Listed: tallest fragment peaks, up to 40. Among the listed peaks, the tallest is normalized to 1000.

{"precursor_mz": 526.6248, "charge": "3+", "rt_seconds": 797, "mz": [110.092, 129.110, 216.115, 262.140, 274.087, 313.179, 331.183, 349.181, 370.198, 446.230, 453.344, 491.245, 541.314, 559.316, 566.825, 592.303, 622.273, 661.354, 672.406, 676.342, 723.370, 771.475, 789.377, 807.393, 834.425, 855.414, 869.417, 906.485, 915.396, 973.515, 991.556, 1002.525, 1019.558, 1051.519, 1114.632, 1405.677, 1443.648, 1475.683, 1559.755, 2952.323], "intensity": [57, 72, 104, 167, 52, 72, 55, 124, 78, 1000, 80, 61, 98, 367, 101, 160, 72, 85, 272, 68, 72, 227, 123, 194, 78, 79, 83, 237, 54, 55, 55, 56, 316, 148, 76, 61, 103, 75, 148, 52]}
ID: GKYAATSQVLLPSKD
Match confidence: 0.99
Chemical formula: C70H116N18O23
Precursor error: +4.1 ppm
Stretches of unproven order: G1-Y3, S7-Q8, P12-S13, K14-D15
Peak labels: y2 = 262.140; y4 = 446.230; y5 = 559.316; y6 = 672.406; y7 = 771.475; b3 = 349.181; b5 = 491.245; b6 = 592.303; b8 = 807.393; b9 = 906.485; b10 = 1019.558; b11^2 = 566.825; y5-18 = 541.314; b3-18 = 331.183; b7-18 = 661.354; b8-18 = 789.377; b10-17 = 1002.525; b11-18 = 1114.632; a10 = 991.556

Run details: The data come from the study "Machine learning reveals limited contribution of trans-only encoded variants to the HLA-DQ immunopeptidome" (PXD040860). Species of origin: Homo sapiens. Conditions of this sample: run type: fraction series; strain: IHW09093; material: HLA-homozygous B lymphoblastoid cells; medium: RPMI with 15% fetal bovine serum and sodium pyruvate; extract: HLA-DQ-bound peptides (SPVL3 antibody affinity eluate); fraction: RP-HPLC fraction 18. Protease treatment was omitted before the peptides were measured. Instrument | TripleTOF 5600.